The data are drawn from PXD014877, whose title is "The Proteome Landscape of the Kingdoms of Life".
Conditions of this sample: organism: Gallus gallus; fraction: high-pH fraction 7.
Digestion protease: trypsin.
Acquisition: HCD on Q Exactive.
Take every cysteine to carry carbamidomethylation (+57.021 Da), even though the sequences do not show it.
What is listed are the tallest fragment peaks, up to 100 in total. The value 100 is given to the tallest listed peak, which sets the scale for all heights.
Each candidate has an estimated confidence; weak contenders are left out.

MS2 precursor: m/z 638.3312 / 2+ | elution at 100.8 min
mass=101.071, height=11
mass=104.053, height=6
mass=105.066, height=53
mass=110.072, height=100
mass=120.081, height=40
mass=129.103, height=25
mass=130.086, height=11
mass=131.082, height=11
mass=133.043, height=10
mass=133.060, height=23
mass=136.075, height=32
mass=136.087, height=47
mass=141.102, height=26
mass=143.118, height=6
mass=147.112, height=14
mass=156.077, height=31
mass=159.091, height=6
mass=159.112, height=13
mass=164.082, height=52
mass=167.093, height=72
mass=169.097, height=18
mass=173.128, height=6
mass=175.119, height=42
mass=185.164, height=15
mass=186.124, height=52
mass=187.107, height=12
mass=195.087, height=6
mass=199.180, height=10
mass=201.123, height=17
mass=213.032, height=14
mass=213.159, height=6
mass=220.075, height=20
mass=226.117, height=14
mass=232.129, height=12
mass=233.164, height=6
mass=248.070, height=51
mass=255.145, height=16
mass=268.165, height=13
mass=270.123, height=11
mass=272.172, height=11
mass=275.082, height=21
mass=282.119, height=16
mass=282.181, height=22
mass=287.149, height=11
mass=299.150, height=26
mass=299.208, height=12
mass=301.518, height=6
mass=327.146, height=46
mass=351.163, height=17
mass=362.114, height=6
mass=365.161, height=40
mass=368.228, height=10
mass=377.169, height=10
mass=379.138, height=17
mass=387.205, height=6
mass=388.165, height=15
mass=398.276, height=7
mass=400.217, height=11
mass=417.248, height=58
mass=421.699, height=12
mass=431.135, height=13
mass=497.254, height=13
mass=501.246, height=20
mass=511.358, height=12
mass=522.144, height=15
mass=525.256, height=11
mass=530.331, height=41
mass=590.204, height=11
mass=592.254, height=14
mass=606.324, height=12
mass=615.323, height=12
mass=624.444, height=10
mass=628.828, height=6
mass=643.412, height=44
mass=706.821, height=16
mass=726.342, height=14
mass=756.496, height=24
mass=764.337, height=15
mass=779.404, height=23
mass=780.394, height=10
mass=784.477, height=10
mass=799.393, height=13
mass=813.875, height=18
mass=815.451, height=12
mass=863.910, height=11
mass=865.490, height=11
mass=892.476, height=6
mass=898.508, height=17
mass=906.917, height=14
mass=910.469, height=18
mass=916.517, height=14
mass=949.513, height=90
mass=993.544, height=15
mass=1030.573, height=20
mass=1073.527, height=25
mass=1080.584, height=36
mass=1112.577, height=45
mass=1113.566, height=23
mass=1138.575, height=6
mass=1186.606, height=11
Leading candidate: [Delta:H(2)C(2)]-HYGITSYGVPR
Certainty: likely
Marked peaks: 175.12 -> y1 | 272.17 -> y2 | 779.40 -> y7 | 949.51 -> y9 | 1112.58 -> y10 | 164.08 -> b1 | 327.15 -> b2 | 497.25 -> b4 | 255.15 -> y2-NH3 | 136.09 -> a1 | 299.15 -> a2 | 110.07 -> immonium H | 136.08 -> immonium Y